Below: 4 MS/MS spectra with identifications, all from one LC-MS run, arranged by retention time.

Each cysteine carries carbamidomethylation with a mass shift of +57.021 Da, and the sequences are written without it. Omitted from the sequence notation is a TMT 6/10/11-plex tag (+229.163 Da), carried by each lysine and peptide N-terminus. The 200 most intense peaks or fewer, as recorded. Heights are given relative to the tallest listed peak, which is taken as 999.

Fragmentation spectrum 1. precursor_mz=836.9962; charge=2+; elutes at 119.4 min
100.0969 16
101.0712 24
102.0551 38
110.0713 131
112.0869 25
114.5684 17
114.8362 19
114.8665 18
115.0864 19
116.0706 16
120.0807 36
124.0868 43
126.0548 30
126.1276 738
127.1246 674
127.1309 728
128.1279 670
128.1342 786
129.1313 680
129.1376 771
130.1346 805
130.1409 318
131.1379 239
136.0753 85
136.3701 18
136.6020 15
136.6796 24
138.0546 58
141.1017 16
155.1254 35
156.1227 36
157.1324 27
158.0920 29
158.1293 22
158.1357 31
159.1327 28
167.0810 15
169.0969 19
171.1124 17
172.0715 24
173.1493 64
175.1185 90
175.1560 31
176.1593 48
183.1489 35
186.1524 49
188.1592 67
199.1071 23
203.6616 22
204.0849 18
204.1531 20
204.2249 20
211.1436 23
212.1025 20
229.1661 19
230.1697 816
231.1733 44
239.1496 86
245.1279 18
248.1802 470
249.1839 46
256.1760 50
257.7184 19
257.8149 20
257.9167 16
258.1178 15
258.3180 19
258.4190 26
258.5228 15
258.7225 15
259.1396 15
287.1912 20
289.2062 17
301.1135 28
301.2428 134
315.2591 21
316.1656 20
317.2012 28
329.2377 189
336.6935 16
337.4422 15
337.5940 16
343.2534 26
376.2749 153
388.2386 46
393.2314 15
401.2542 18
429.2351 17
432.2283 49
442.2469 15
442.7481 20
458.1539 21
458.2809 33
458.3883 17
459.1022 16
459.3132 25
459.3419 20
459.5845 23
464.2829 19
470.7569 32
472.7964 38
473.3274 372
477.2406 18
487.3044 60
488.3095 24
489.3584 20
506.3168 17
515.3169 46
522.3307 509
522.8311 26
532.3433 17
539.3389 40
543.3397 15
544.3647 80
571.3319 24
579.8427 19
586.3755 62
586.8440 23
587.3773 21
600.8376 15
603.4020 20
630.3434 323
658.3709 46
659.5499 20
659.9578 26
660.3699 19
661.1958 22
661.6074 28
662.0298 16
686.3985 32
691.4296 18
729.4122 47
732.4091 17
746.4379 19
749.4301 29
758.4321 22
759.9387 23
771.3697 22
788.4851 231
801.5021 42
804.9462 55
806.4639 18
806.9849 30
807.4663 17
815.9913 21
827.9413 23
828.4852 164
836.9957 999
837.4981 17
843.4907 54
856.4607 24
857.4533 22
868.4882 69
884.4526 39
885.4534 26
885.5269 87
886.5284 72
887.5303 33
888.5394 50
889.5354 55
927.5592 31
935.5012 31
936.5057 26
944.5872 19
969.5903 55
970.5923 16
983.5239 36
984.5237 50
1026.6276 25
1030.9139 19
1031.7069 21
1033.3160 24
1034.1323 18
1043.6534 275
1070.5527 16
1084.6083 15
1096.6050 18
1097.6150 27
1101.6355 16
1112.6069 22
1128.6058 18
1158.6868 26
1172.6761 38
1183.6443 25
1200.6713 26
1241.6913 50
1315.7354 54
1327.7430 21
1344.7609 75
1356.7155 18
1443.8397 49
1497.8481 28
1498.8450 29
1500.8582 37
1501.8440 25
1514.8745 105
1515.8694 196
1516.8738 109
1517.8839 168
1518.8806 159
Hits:
1) VWDVRPFAPK, probability 0.99
Formula: C75[13C]8H127N17[15N]2O17 | Matched intensity: 67% | Backbone bonds with an ion: 9 of 9 | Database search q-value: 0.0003
Fragment annotation: 112.0869 [immonium R-NH3], 120.0807 [immonium F], 126.1276 [reporter ion], 127.1246 [reporter ion], 127.1309 [reporter ion], 128.1279 [reporter ion], 128.1342 [reporter ion], 129.1313 [reporter ion], 129.1376 [reporter ion], 130.1346 [reporter ion], 130.1409 [reporter ion], 131.1379 [reporter ion], 230.1697 [intact tag], 231.1733 [intact tag isotope], 301.2428 [a1], 316.1656 [int PFA], 329.2377 [b1], 376.2749 [y1], 464.2829 [y6-NH3^2], 472.7964 [y6^2], 473.3274 [y2], 515.3169 [b2], 522.3307 [y7^2], 522.8311 [y7^2 isotope], 544.3647 [y3], 571.3319 [y8-NH3^2], 579.8427 [y8^2], 600.8376 [b8^2], 630.3434 [b3], 691.4296 [y4], 729.4122 [b4], 788.4851 [y5], 828.4852 [p-NH3^2], 836.9957 [p^2], 837.4981 [p^2 isotope], 868.4882 [b5-NH3], 927.5592 [y6-NH3], 944.5872 [y6], 1026.6276 [y7-NH3], 1043.6534 [y7], 1112.6069 [b7-NH3], 1158.6868 [y8], 1172.6761 [a8], 1183.6443 [b8-NH3], 1200.6713 [b8], 1327.7430 [y9-NH3], 1344.7609 [y9]

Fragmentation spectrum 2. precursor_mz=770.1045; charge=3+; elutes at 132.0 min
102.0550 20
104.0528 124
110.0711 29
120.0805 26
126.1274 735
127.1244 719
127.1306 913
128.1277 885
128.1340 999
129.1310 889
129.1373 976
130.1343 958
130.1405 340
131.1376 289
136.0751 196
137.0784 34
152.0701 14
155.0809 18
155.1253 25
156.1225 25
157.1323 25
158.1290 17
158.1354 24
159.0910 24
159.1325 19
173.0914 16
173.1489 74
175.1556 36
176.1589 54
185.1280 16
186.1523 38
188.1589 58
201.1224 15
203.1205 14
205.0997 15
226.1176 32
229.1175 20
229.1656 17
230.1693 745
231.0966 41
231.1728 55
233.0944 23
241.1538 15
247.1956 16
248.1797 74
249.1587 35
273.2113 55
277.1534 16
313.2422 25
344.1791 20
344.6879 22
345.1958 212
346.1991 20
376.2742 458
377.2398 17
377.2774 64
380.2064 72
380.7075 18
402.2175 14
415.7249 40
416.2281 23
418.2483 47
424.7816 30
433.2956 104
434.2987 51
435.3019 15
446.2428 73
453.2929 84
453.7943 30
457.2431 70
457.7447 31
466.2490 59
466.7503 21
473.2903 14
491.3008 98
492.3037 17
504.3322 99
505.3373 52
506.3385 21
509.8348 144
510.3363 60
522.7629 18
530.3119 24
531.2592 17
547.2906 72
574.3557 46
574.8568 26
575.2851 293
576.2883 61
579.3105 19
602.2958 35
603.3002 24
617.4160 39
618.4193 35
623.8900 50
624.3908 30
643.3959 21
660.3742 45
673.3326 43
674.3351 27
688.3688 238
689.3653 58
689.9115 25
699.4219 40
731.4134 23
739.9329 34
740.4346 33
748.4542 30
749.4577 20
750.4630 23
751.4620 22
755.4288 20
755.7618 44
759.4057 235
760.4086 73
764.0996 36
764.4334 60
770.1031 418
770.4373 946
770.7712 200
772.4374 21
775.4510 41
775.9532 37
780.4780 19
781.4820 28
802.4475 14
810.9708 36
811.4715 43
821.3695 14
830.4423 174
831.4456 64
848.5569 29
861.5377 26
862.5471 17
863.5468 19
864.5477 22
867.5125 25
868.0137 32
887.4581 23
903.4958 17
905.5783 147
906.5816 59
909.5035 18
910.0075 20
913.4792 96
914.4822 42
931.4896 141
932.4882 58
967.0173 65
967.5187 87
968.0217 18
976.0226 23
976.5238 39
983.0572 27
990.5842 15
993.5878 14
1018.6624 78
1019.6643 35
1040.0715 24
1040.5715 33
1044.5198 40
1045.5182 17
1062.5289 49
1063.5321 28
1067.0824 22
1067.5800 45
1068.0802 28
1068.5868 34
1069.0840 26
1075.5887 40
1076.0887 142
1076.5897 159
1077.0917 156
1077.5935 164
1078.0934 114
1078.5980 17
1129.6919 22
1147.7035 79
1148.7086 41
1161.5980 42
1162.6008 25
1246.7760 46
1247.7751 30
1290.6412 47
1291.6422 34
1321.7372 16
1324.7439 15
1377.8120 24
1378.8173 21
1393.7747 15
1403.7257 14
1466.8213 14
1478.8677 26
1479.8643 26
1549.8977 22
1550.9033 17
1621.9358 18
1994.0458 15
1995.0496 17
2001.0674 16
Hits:
1) DTELAATMVELGKDK, probability 0.99
Formula: C92[13C]12H177N20[15N]3O32S | Matched intensity: 80% | Backbone bonds with an ion: 14 of 14 | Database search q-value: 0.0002
Fragment annotation: 102.0550 [immonium E], 104.0528 [immonium M], 126.1274 [reporter ion], 127.1244 [reporter ion], 127.1306 [reporter ion], 128.1277 [reporter ion], 128.1340 [reporter ion], 129.1310 [reporter ion], 129.1373 [reporter ion], 130.1343 [reporter ion], 130.1405 [reporter ion], 131.1376 [reporter ion], 155.0809 [int AT-H2O], 157.1323 [int LA-CO], 173.0914 [int AT], 185.1280 [int LA], 201.1224 [int VE-CO], 205.0997 [int TM-CO], 229.1175 [int VE], 230.1693 [intact tag], 231.0966 [int TE], 231.1728 [intact tag isotope], 233.0944 [int TM], 344.1791 [int TEL], 345.1958 [b1], 346.1991 [b1 isotope], 376.2742 [y1], 377.2774 [y1 isotope], 418.2483 [a2], 424.7816 [y3^2], 446.2428 [b2], 453.2929 [y4^2], 453.7943 [y4^2 isotope], 473.2903 [y2-H2O], 491.3008 [y2], 492.3037 [y2 isotope], 509.8348 [y5^2], 510.3363 [y5^2 isotope], 530.3119 [int GKD], 547.2906 [a3], 574.3557 [y6^2], 574.8568 [y6^2 isotope], 575.2851 [b3], 576.2883 [b3 isotope], 623.8900 [y7^2], 624.3908 [y7^2 isotope], 643.3959 [int LGKD], 660.3742 [a4], 688.3688 [b4], 731.4134 [y9-NH3^2], 739.9329 [y9^2], 740.4346 [y9^2 isotope], 759.4057 [b5], 760.4086 [b5 isotope], 764.0996 [p-H2O^3], 764.4334 [p-NH3^3], 770.1031 [p^3], 770.4373 [p^3 isotope], 770.7712 [p^3 2nd isotope], 775.4510 [y10^2], 775.9532 [y10^2 isotope], 802.4475 [a6], 810.9708 [y11^2], 811.4715 [y11^2 isotope], 830.4423 [b6], 831.4456 [b6 isotope], 848.5569 [y3], 867.5125 [y12^2], 868.0137 [y12^2 isotope], 903.4958 [a7], 905.5783 [y4], 906.5816 [y4 isotope], 909.5035 [b13^2], 910.0075 [b13^2 isotope], 913.4792 [b7-H2O], 914.4822 [b7-H2O isotope], 931.4896 [b7], 932.4882 [b7 isotope], 967.0173 [b14^2], 967.5187 [b14^2 isotope], 968.0217 [b14^2 2nd isotope], 1018.6624 [y5], 1019.6643 [y5 isotope], 1044.5198 [b8-H2O], 1045.5182 [b8-H2O isotope], 1062.5289 [b8], 1063.5321 [b8 isotope], 1129.6919 [y6-H2O], 1147.7035 [y6], 1148.7086 [y6 isotope], 1161.5980 [b9], 1162.6008 [b9 isotope], 1246.7760 [y7], 1247.7751 [y7 isotope], 1290.6412 [b10], 1291.6422 [b10 isotope], 1377.8120 [y8], 1378.8173 [y8 isotope], 1403.7257 [b11], 1478.8677 [y9], 1479.8643 [y9 isotope], 1549.8977 [y10], 1550.9033 [y10 isotope]
Likely interfering peptide: GEADAM(+15.99)SLDGGYLYIAGK, charge 3, m/z 769.06; its peaks: 433.2956 [y2], 504.3322 [y3], 602.2958 [b4], 617.4160 [y4], 673.3326 [b5], 780.4780 [y5]

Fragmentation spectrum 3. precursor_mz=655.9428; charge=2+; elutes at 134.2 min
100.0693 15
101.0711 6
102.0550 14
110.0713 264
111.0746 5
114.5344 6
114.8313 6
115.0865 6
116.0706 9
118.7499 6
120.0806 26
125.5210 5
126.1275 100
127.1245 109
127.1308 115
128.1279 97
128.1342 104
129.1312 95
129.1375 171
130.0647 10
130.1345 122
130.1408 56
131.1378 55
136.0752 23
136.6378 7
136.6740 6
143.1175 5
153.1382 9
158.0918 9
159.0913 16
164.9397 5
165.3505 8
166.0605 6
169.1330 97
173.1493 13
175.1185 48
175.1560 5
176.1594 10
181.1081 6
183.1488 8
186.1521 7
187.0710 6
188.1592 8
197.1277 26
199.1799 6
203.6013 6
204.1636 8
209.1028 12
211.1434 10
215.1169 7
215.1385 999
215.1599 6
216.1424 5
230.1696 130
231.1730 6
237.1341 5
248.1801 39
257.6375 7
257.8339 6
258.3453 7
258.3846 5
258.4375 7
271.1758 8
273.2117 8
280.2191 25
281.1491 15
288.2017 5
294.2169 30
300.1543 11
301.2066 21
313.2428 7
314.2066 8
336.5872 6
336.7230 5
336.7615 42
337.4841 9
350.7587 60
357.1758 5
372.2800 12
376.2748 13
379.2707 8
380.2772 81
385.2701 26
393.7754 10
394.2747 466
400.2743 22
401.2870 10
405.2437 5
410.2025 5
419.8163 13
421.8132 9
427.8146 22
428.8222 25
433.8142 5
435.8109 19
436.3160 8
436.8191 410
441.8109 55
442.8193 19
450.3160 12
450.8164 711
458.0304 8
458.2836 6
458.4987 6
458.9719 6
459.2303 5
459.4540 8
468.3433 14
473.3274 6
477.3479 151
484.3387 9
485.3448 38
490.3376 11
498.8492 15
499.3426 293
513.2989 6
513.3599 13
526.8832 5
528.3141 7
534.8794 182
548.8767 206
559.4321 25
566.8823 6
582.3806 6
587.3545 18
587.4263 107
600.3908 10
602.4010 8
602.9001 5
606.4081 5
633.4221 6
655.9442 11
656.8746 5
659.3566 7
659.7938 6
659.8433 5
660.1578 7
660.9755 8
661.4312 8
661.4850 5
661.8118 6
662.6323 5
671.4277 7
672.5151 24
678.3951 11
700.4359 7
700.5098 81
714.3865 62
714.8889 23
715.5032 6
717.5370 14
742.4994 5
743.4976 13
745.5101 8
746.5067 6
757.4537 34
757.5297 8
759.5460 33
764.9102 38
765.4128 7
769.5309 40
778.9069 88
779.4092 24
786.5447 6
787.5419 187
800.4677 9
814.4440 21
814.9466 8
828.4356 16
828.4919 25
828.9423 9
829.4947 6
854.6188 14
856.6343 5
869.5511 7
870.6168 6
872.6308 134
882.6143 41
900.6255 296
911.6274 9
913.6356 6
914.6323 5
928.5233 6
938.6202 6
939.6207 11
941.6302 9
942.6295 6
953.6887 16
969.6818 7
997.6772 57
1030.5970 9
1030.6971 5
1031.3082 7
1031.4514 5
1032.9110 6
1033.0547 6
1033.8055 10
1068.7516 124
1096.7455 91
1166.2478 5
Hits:
1) KLSLPVPV, probability 0.98
Formula: C57[13C]8H113N11[15N]2O14 | Matched intensity: 58% | Backbone bonds with an ion: 6 of 7 | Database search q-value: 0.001
Fragment annotation: 126.1275 [reporter ion], 127.1245 [reporter ion], 127.1308 [reporter ion], 128.1279 [reporter ion], 128.1342 [reporter ion], 129.1312 [reporter ion], 129.1375 [reporter ion], 130.1345 [reporter ion], 130.1408 [reporter ion], 131.1378 [reporter ion], 183.1488 [int LP-CO], 197.1277 [y2-H2O], 211.1434 [int LP], 215.1385 [y2], 216.1424 [y2 isotope], 230.1696 [intact tag], 231.1730 [intact tag isotope], 314.2066 [y3], 441.8109 [b4-H2O^2], 450.8164 [b4^2], 490.3376 [b5-H2O^2], 499.3426 [b5^2], 548.8767 [b6^2], 559.4321 [a1], 587.4263 [b1], 655.9442 [p^2], 672.5151 [a2], 700.5098 [b2], 759.5460 [a3], 769.5309 [b3-H2O], 787.5419 [b3], 872.6308 [a4], 882.6143 [b4-H2O], 900.6255 [b4], 969.6818 [a5], 997.6772 [b5], 1068.7516 [a6], 1096.7455 [b6]

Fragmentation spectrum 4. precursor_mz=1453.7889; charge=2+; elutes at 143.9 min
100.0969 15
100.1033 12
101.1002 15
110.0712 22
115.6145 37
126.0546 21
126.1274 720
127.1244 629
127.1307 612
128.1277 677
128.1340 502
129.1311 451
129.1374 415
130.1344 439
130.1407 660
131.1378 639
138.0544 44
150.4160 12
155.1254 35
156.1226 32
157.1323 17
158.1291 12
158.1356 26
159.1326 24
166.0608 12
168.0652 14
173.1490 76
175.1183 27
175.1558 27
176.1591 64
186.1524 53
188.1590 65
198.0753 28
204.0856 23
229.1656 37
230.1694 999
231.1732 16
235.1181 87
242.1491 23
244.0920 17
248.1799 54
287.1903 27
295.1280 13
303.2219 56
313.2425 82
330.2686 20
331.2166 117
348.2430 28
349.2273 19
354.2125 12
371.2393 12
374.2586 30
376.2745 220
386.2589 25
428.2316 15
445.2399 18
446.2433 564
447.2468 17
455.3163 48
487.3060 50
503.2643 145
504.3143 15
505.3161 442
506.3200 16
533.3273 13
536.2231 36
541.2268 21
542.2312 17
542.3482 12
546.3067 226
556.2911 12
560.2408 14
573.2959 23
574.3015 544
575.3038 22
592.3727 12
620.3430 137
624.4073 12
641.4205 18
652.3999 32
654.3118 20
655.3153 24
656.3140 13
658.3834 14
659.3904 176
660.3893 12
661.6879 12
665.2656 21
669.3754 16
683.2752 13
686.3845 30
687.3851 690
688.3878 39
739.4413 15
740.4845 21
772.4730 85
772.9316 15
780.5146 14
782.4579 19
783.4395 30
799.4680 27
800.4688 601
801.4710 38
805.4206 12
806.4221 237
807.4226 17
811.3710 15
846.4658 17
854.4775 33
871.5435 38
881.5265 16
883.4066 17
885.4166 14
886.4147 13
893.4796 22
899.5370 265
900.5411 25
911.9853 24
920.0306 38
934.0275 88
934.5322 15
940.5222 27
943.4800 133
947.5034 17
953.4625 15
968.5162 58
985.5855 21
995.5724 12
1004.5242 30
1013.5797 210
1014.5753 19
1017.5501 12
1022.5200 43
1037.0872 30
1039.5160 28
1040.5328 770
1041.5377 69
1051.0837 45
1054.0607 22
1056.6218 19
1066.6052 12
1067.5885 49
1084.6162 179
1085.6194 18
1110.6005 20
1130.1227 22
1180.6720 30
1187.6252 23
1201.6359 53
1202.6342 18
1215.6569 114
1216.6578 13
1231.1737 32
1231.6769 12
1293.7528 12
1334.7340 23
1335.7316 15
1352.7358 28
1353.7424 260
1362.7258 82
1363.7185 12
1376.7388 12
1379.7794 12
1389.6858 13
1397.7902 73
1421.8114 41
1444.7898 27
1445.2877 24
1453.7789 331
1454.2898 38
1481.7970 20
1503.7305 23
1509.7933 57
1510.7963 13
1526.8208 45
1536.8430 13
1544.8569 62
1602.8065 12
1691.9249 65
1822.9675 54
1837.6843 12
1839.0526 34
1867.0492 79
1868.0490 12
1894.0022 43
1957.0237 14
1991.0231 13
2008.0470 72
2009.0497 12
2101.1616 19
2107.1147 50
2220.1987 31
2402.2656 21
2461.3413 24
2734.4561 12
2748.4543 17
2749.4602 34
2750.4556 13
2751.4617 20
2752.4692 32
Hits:
1) TDGALLVNAMFFKPHWDEK, probability 0.99
Formula: C127[13C]12H211N28[15N]3O34S | Matched intensity: 84% | Backbone bonds with an ion: 18 of 18 | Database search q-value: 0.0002
Fragment annotation: 110.0712 [immonium H], 126.1274 [reporter ion], 127.1244 [reporter ion], 127.1307 [reporter ion], 128.1277 [reporter ion], 128.1340 [reporter ion], 129.1311 [reporter ion], 129.1374 [reporter ion], 130.1344 [reporter ion], 130.1407 [reporter ion], 131.1378 [reporter ion], 230.1694 [intact tag], 231.1732 [intact tag isotope], 235.1181 [int PH], 242.1491 [int GAL], 244.0920 [int DGA], 303.2219 [a1], 331.2166 [b1], 376.2745 [y1], 428.2316 [b2-H2O], 446.2433 [b2], 447.2468 [b2 isotope], 455.3163 [int KP], 487.3060 [y2-H2O], 503.2643 [b3], 505.3161 [y2], 506.3200 [y2 isotope], 536.2231 [int PHWD], 546.3067 [a4], 556.2911 [b4-H2O], 574.3015 [b4], 575.3038 [b4 isotope], 592.3727 [int KPH], 620.3430 [y3], 652.3999 [int FFK], 659.3904 [a5], 660.3893 [a5 isotope], 665.2656 [int PHWDE], 669.3754 [b5-H2O], 687.3851 [b5], 688.3878 [b5 isotope], 739.4413 [int FKPH], 772.4730 [a6], 782.4579 [b6-H2O], 783.4395 [int MFFK], 800.4688 [b6], 801.4710 [b6 isotope], 806.4221 [y4], 807.4226 [y4 isotope], 846.4658 [y9^2], 871.5435 [a7], 881.5265 [b7-H2O], 899.5370 [b7], 900.5411 [b7 isotope], 911.9853 [y10^2], 934.0275 [b13^2], 934.5322 [b13^2 isotope], 943.4800 [y5], 947.5034 [y11^2], 985.5855 [a8], 995.5724 [b8-H2O], 1004.5242 [y12^2], 1013.5797 [b8], 1014.5753 [b8 isotope], 1022.5200 [y6-H2O], 1040.5328 [y6], 1041.5377 [y6 isotope], 1051.0837 [b15^2], 1054.0607 [y13^2], 1056.6218 [a9], 1066.6052 [b9-H2O], 1067.5885 [b9-NH3], 1084.6162 [b9], 1085.6194 [b9 isotope], 1110.6005 [y14^2], 1201.6359 [b17^2], 1215.6569 [b10], 1216.6578 [b10 isotope], 1231.1737 [y17^2], 1231.6769 [y17^2 isotope], 1334.7340 [a11], 1335.7316 [a11 isotope], 1362.7258 [b11], 1363.7185 [b11 isotope], 1379.7794 [y7-H2O], 1397.7902 [y7], 1444.7898 [p-H2O^2], 1445.2877 [p-H2O^2 isotope], 1481.7970 [a12], 1509.7933 [b12], 1510.7963 [b12 isotope], 1544.8569 [y8], 1691.9249 [y9], 1822.9675 [y10], 1839.0526 [a13], 1867.0492 [b13], 1868.0490 [b13 isotope], 1894.0022 [y11], 1991.0231 [y12-NH3], 2008.0470 [y12], 2009.0497 [y12 isotope], 2101.1616 [b15], 2107.1147 [y13], 2220.1987 [y14], 2402.2656 [b17], 2461.3413 [y17]

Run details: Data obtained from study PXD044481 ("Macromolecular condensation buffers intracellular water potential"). Taxonomy: Mus musculus. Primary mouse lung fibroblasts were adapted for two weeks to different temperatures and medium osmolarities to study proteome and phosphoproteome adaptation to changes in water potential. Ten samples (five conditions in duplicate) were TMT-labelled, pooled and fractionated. Experimental condition: material: primary lung fibroblasts; tmt channels: control, hypoosmotic, hyperosmotic, low temperature, high temperature (duplicates) mixed in one run. The protease used was trypsin. The fragmentation method was HCD, and the measurements were made on Q Exactive.